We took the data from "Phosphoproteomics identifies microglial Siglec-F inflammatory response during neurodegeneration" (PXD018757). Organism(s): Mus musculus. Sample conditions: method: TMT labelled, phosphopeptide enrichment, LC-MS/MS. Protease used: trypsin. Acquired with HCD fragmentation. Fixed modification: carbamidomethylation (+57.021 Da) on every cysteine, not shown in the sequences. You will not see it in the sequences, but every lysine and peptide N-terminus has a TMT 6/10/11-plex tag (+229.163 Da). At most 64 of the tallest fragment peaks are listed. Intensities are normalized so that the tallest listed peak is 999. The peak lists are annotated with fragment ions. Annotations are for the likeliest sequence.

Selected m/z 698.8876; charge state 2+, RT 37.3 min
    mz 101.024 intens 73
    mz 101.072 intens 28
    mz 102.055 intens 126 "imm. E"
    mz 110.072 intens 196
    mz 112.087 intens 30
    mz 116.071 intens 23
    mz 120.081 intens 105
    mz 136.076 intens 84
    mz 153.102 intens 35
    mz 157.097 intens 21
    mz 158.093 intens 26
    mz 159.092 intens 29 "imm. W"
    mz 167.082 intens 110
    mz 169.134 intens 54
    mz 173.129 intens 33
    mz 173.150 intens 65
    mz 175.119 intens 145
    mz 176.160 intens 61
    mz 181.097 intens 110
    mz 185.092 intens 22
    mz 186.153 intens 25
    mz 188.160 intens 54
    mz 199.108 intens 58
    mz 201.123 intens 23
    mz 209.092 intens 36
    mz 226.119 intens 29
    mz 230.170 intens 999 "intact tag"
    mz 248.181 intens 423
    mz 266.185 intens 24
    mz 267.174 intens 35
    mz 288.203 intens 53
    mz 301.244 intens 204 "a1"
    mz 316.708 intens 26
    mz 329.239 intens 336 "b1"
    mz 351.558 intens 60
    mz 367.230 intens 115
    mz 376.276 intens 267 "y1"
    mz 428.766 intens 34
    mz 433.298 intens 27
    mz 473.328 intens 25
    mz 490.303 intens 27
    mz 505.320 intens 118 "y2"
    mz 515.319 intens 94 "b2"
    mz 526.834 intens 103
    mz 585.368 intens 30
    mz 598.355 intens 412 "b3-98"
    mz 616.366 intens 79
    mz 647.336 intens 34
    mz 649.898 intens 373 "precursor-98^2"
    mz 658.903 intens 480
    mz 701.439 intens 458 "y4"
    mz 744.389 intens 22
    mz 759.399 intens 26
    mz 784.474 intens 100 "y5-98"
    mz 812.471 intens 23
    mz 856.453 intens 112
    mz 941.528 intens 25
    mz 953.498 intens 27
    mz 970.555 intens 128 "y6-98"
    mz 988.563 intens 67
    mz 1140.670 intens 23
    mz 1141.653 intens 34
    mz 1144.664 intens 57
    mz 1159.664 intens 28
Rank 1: VWT[Phospho]PVEK (0.99)
Molecular formula: C57[13C]8H104N11[15N]2O18P; Intensity explained: 51%; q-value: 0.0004; Protein match: Protein FAM53B (Fam53b, Q8BGR5); Residues: 138-144; Taxon: Mus musculus; Precursor neutral mass: 1395.761 Da